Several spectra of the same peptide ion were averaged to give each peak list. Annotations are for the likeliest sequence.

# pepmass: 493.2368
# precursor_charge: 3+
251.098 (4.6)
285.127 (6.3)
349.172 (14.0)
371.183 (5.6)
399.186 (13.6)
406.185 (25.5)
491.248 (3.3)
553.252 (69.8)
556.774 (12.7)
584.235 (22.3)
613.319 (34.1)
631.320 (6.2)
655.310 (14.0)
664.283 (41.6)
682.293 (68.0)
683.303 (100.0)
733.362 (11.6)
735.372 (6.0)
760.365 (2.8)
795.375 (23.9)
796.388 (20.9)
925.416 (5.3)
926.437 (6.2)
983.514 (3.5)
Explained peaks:
b2 285.127
int. PSDV 399.186
y4 406.185
y5 553.252
b5 584.235
a6 655.310
y6-H2O 664.283
y6 682.293
b6 683.303
y7 795.375
b7 796.388
b8 925.416
Interpretation: FHPSDVIEFGSDK
Confidence in the match: near certain, 99%
Modified residues: none
Molecular formula: C67H96N16O22
Theoretical neutral mass: 1476.6885 Da
Bonds covered: 6 of 12

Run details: The sample derives from Zea mays. The method of fragmentation was CID.